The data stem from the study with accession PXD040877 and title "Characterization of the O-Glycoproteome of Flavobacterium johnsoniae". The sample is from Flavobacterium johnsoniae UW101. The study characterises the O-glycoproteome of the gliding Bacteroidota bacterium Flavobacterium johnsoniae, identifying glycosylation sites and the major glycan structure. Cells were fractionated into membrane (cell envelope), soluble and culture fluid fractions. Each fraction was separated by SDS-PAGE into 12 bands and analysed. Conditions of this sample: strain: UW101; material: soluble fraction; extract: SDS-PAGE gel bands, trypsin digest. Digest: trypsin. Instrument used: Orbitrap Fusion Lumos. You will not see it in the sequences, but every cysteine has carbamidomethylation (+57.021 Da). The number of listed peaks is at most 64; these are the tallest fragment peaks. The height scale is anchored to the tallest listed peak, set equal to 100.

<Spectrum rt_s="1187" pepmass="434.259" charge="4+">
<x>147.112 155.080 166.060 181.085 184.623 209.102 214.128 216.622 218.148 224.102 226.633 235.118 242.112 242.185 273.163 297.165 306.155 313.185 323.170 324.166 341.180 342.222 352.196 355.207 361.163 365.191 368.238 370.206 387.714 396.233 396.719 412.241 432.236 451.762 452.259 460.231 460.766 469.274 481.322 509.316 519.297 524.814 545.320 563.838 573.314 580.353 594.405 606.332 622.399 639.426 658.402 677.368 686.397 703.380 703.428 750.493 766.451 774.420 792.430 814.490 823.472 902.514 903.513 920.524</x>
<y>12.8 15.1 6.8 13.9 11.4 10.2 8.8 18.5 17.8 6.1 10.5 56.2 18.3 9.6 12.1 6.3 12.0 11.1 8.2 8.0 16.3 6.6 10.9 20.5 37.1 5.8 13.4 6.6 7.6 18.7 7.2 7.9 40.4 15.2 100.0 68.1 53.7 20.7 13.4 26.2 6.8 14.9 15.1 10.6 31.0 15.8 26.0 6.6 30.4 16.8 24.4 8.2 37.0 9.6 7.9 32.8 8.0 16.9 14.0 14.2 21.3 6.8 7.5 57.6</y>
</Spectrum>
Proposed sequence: RGM[Oxidation]VIIKPGSVKPHAK - 0.99
Formula: C77H136N24O19S
Monoisotopic mass: 1733.0134 Da
Matched intensity: 79%
Bonds covered: 13 of 15
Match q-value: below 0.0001
Protein: Elongation factor Tu (tuf, A5FIJ9)
Precursor neutral mass: 1733.007 Da
Stretches of unproven order: R1-G2, S10-V11
Fragment matches:
- 147.112: y_1
- 155.080: int. PG
- 181.085: b_3²⁺
- 209.102: int. HA
- 214.128: b_2
- 218.148: y_2
- 224.102: int. PGS-H2O
- 226.633: y_4²⁺
- 235.118: int. PH
- 242.112: int. PGS
- 242.185: int. IK
- 297.165: b_3-CH4SO
- 306.155: int. PHA
- 341.180: int. PGSV
- 355.207: y_3
- 361.163: b_3
- 370.206: int. KPGS
- 396.233: b_4-CH4SO
- 412.241: y_8²⁺
- 432.236: a_4
- 451.762: y_9-H2O²⁺
- 452.259: y_4
- 460.231: b_4
- 460.766: y_9²⁺
- 469.274: int. PGSVK
- 509.316: b_5-CH4SO
- 519.297: b_10-H2O²⁺
- 524.814: y_10²⁺
- 545.320: a_5
- 573.314: b_5
- 580.353: y_5
- 622.399: b_6-CH4SO
- 658.402: a_6
- 686.397: b_6
- 750.493: b_7-CH4SO
- 766.451: y_7
- 814.490: b_7
- 823.472: y_8
- 902.514: y_9-H2O
- 903.513: y_9-H2O M+1
- 920.524: y_9